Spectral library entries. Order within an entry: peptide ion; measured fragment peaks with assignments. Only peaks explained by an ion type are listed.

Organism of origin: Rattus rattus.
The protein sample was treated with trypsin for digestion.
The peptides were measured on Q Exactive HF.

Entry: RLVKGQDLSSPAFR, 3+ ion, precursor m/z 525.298
120.081/16 <Imm-F>
141.101/11 <int(PA-CO)>
157.107/10 <y1-H2O>
158.092/11 <y1-NH3>
169.097/12 <int(PA)>
175.119/43 <y1>
186.087/10 <int(GQ)>
201.124/17 <int(LS)>
242.197/9 <a2>
245.641/15 <y4^2+>
268.688/15 <b5-H2O^2+>
270.192/14 <b2>
301.115/8 <int(GQD)>
305.160/12 <y2-NH3>
322.187/8 <y2>
333.208/11 <b6-NH3^2+>
341.266/30 <a3>
341.722/9 <b6^2+>
369.260/63 <b3>
390.723/10 <b7-NH3^2+>
393.225/14 <y3>
399.235/26 <b7^2+>
473.252/21 <y4-NH3>
490.277/59 <y4>
497.354/17 <b4>
577.308/40 <y5>
664.341/100 <y6>
682.441/8 <b6>
777.424/31 <y7>
797.464/18 <b7>
892.450/22 <y8>
Match probability: 99%